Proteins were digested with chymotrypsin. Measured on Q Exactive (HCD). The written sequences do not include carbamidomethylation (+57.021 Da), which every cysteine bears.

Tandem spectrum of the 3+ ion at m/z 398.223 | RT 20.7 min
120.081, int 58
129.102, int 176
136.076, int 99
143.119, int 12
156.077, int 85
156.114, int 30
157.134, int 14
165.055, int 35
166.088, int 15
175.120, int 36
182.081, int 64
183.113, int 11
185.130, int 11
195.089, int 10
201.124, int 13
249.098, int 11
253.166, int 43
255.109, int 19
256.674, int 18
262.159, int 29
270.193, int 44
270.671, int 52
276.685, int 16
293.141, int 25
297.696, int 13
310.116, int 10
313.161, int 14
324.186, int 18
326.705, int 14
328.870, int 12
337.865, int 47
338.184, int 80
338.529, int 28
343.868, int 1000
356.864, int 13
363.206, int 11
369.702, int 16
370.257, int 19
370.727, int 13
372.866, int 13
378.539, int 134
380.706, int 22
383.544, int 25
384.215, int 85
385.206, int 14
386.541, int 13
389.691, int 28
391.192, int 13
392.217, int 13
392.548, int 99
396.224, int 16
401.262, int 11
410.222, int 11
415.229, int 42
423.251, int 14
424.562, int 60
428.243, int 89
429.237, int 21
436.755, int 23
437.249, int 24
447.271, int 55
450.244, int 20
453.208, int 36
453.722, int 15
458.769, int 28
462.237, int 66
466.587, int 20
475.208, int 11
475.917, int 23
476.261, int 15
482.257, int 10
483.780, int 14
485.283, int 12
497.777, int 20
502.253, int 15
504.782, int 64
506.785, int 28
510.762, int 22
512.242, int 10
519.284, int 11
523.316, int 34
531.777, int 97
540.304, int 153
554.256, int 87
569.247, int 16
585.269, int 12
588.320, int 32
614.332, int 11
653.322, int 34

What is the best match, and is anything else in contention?
LRNRVTDRY (very strong, 99%)

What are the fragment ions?
136.076 -> Y immonium; 182.081 -> y1; 253.166 -> b2-NH3; 262.159 -> b4-NH3++; 270.193 -> b2; 270.671 -> b4++; 338.184 -> y2; 370.727 -> b6++; 392.217 -> prec-H2O+++; 392.548 -> prec-NH3+++; 428.243 -> b7++; 453.208 -> y3; 453.722 -> y7-NH3++; 462.237 -> y7++; 497.777 -> b8-NH3++; 531.777 -> y8-NH3++; 554.256 -> y4; 653.322 -> y5

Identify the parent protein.
Large ribosomal subunit protein bL20m (MRPL20, Q9BYC9), residues 10 to 18.

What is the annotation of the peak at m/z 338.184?
m/z 338.184, ion y2, the last 2 residues (RY), charge 1+.

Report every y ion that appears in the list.
y1, y2, y3, y4, y5 and y7.